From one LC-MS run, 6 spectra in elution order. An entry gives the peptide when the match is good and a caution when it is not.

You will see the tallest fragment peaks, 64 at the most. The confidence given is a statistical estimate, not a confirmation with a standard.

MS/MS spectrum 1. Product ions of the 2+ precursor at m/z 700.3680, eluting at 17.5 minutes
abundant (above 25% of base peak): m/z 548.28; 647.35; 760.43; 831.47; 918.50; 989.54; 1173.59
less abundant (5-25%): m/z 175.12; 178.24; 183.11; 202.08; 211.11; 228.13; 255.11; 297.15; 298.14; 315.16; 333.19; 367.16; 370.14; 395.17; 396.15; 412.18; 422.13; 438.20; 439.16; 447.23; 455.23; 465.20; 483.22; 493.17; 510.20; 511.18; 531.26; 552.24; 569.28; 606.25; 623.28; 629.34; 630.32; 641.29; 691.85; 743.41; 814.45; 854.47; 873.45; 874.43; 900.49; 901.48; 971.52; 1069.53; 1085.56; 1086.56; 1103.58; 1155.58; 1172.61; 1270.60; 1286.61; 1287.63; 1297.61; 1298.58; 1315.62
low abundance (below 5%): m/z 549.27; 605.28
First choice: INS(-18.01)NASAIVTNSAR
Match confidence: 85%
Elemental formula: C57H98N20O21
Theoretical neutral mass: 1398.7215 Da
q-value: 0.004
Labelled peaks:
175.12: y1 +R
333.19: y3 +SA
447.23: y4 +N
548.28: y5 +T
647.35: y6 +V
760.43: y7 +I
831.47: y8 +A
918.50: y9 +S
989.54: y10 +A
1103.58: y11 +N
1172.61: y12 +S(-18.01)
228.13: b2 +IN
297.15: b3 +S(-18.01)
569.28: b6 +NAS
531.26: y5-NH3
629.34: y6-H2O
630.32: y6-NH3
743.41: y7-NH3
814.45: y8-NH3
900.49: y9-H2O
901.48: y9-NH3
971.52: y10-H2O
1085.56: y11-H2O
1086.56: y11-NH3
1155.58: y12-NH3
211.11: b2-NH3
465.20: b5-NH3
552.24: b6-NH3
623.28: b7-NH3
691.85: prec-NH3 2+
202.08: internal NS
255.11: internal S(-18.01)NA

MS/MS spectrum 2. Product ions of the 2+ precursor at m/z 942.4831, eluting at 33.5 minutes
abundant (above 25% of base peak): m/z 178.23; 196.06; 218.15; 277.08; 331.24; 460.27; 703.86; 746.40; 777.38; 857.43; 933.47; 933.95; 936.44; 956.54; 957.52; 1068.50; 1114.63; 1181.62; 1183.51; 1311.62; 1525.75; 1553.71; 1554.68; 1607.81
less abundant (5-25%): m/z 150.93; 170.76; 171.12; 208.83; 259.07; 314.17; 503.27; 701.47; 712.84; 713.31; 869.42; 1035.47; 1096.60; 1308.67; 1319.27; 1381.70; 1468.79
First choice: GLSTGSSLVEDDKIELAK with a sodium ion in place of a proton (+21.982 Da) (unlocalised)
Match confidence: 90%
Labelled peaks:
218.15: y2 +AK
331.24: y3 +L
460.27: y4 +E
1181.62: y10
1381.70: y12 +SL
1525.75: y14 +GS
857.43: y16 2+ +ST
171.12: b2 +GL
1068.50: b11
1183.51: b12 +D
1311.62: b13 +K
712.84: b14 2+ +I
1553.71: b15 +E
777.38: b15 2+
869.42: b17 2+ +LA
933.47: prec-H2O 2+
314.17: internal ELA

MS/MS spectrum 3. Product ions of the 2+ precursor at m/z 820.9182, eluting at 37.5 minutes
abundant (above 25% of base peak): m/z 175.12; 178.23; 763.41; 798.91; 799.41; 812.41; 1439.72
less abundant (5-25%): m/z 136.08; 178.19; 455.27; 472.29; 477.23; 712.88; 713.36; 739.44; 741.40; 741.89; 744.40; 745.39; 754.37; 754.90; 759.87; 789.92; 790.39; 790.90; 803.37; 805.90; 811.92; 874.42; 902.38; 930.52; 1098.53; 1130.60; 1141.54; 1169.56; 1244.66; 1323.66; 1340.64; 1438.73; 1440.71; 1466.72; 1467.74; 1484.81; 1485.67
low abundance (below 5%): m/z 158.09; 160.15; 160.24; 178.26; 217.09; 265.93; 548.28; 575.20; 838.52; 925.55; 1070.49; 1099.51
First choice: not identified

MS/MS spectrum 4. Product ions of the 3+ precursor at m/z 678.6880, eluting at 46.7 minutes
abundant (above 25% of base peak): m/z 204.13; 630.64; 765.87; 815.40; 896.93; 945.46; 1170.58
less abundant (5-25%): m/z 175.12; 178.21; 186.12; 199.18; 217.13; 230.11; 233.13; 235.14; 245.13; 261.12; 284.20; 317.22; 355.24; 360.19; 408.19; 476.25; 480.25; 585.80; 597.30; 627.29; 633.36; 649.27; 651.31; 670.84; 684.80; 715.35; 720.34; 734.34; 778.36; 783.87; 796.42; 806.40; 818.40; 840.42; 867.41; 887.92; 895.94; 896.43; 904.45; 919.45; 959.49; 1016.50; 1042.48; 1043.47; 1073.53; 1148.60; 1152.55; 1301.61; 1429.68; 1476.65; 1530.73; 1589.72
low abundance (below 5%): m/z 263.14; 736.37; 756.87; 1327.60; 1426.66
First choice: LLQLVVDTSPQGGLDEATR and a sodium ion in place of a proton (+21.982 Da), position not fixed by the fragments
Match confidence: 40%
Labelled peaks:
175.12: y1 +R
476.25: y4 +EAT
818.40: y8
684.80: y13 2+
734.34: y14 2+ +V
783.87: y15 2+ +V
840.42: y16 2+ +L
904.45: y17 2+ +Q
355.24: b3 +LLQ
230.11: y4-NH3 2+
895.94: y17-NH3 2+
199.18: a2

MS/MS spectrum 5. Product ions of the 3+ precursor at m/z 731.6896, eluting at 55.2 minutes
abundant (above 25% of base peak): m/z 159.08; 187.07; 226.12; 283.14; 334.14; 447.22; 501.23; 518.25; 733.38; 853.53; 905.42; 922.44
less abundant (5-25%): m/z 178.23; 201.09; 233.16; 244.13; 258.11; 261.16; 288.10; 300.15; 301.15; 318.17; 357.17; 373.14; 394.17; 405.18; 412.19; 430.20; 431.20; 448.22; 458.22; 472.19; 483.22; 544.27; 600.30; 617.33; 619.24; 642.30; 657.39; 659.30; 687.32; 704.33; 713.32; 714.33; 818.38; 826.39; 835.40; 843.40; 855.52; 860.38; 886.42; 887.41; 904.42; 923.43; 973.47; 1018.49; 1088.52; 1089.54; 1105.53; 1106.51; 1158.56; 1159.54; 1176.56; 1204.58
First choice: unassigned

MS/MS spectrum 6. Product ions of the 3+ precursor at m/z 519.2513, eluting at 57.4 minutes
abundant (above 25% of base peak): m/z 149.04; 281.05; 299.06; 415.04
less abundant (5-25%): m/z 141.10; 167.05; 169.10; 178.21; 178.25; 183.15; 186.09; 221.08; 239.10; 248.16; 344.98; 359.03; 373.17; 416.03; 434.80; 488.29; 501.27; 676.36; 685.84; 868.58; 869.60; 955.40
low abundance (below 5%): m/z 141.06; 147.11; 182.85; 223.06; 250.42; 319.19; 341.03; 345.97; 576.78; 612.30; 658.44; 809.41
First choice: ANFADEVADILNNK with a sodium ion in place of a proton (+21.982 Da) (unlocalised)
Match confidence: 40%
Labelled peaks:
147.11: y1 +K
488.29: y4 +LNN
809.41: y7 +AD(+21.98)I
576.78: y10 2+ +DEV
612.30: y11 2+ +A
685.84: y12 2+ +F
186.09: b2 +AN

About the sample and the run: Source species: Pyropia haitanensis. Freeze-dried thalli lysed in SDT buffer, acetone-precipitated, trypsin-digested, desalted; peptides fractionated and analysed by nano-LC (Easy-nLC 1200, PepMap C18) MS/MS on an Orbitrap Fusion Lumos; label-free quantification. Digestion of the proteins employed trypsin. Instrument = Orbitrap Fusion Lumos; fragmentation = HCD.